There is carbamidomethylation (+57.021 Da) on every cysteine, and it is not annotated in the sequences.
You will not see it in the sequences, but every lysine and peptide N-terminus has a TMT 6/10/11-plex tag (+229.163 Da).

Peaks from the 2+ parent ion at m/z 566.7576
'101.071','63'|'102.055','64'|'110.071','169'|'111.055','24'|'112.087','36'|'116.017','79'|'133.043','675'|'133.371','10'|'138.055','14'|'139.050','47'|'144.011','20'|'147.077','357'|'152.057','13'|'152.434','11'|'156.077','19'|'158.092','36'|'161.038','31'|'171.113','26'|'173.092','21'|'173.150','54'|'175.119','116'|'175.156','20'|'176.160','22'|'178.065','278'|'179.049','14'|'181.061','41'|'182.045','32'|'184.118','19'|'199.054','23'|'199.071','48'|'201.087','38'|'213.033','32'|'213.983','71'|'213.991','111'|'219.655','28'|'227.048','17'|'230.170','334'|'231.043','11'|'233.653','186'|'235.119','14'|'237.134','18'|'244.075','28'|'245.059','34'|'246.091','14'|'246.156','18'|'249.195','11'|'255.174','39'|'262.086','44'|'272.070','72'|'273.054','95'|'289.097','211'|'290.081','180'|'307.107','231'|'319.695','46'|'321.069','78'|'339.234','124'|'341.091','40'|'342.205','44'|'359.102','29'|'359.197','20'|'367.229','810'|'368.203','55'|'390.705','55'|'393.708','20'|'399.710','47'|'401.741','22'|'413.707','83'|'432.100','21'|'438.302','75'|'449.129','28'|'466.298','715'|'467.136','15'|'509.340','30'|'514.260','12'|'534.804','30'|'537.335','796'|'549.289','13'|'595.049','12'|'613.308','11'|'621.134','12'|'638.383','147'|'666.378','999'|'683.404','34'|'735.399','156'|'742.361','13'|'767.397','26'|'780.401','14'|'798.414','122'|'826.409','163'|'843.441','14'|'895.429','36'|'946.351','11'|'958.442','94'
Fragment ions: immonium Q (101.071); immonium E (102.055); immonium H (110.071); immonium C(cam) (133.043); y1 (147.077); internal VA (171.113); internal AE-CO (173.092); internal AE (201.087); tag ion (230.170); y2-H2O (289.097); y2-NH3 (290.081); y2 (307.107); internal CC (321.069); a1 (339.234); b1 (367.229); b5++ (413.707); a2 (438.302); y3-H2O (449.129); b2 (466.298); y3 (467.136); a3 (509.340); b3 (537.335); a4 (638.383); b4 (666.378); a5 (798.414); b5 (826.409)
Rank 1: HVAECCQ
Est. probability: 90%
Modified residues: only the fixed ones
Formula: C42[13C]4H74N13[15N]O15S2
Theoretical neutral mass: 1131.5004 Da
Precursor error: +0.2 ppm
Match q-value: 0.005
Protein match: TNFAIP3-interacting protein 2 (TNIP2, Q8NFZ5)
Location: 423-429
Taxon: Homo sapiens
Precursor neutral mass: 1131.501 Da
Stretches of unproven order: none

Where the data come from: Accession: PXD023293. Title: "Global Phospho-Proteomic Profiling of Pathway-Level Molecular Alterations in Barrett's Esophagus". Species sampled: Homo sapiens. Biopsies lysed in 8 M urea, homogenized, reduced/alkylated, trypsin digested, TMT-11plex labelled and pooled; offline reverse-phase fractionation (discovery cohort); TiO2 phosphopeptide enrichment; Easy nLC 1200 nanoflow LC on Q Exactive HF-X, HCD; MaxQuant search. Sample conditions: material: esophageal biopsy; multiplexed: Barrett's esophagus, paired adjacent normal and non-Barrett's control biopsies. Protease: trypsin. Source instrument: Q Exactive HF-X. The software merged each recognised isotope cluster into one peak at charge 1.